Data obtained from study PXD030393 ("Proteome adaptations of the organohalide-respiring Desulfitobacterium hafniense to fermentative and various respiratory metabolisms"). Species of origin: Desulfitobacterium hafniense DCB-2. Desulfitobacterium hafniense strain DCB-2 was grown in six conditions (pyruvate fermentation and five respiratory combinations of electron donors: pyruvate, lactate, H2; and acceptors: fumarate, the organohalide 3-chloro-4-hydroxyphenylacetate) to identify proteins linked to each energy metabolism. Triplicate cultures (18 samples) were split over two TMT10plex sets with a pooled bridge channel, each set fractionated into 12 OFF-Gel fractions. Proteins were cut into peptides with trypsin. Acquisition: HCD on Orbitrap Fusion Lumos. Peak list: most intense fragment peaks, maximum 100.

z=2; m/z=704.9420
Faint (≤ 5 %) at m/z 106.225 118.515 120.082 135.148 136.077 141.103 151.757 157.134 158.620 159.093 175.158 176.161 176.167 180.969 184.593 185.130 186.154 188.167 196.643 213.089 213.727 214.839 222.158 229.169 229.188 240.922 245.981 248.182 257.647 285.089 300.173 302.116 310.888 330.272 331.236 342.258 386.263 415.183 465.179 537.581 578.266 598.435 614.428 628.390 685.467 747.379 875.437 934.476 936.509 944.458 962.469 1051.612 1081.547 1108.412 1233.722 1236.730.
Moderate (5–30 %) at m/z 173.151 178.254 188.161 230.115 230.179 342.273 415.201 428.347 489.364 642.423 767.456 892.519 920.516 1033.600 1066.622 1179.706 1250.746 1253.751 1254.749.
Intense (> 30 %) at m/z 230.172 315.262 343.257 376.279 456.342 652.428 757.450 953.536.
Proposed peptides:
1. [+229.1629]-IIWDYIK[+229.1629] [0.99]
Molecular formula: C64[13C]8H111N11[15N]2O15; Theoretical neutral mass: 1407.8532 Da; Explained intensity: 73%; Cleavages seen: 6 of 6; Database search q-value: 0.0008; Protein match: Isocitrate dehydrogenase [NADP] (Dhaf_1523, B8FP50); Protein positions: 21-27; Order taken from the database: none
Peak assignments:
376.279 → y1
489.364 → y2
652.428 → y3
767.456 → y4
953.536 → y5
1066.622 → y6
343.257 → b1
456.342 → b2
642.423 → b3
757.450 → b4
920.516 → b5
1033.600 → b6
936.509 → y5-NH3
315.262 → a1
428.347 → a2
614.428 → a3
892.519 → a5
300.173 → int(IW)
302.116 → int(WD)
415.201 → int(IWD)
465.179 → int(WDY)
578.266 → int(IWDY)
136.077 → imm Y
159.093 → imm W
230.172 → intact tag